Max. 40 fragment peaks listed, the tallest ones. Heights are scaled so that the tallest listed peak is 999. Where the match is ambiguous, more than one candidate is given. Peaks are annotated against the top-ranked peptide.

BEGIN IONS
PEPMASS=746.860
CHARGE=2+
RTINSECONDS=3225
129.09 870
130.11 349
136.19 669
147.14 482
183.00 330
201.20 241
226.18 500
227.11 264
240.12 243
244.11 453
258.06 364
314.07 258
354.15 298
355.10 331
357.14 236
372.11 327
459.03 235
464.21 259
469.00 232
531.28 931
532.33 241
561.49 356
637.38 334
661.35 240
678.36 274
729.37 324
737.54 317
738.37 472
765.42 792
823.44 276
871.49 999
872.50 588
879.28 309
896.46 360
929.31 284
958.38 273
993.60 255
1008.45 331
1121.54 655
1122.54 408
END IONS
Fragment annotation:
129.09	y1-H2O
147.14	y1
226.18	b2-H2O
244.11	b2
354.15	b3-H2O
355.10	b3-NH3
372.11	b3
531.28	y5
532.33	y5 iso1
561.49	y10²⁺
661.35	y6-NH3
678.36	y6
737.54	p-H2O²⁺
765.42	y7
896.46	y8
1121.54	y10
1122.54	y10 iso1
Proposed sequence: QDQPQMSFPSLSK
Certainty: very high, 98%
Other candidates: none in contention
PTMs: none; Bond coverage: 7 of 12; Protein match: Histone H2A/H2B/H3 domain-containing protein (XELAEV_18044525mg, A0A974BYZ7); Protein's organism: Xenopus laevis; Neutral mass: 1491.705 Da

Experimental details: The sample derives from Xenopus laevis. Sample conditions: material: egg extract; extract: biotinylated H3.3 N-terminal tail peptide pull-down, streptavidin beads. The proteins were cleaved with trypsin. Fragmentation was carried out by HCD, with Orbitrap Fusion as the instrument. Low-resolution MS/MS; allow 0.5 m/z on fragment masses.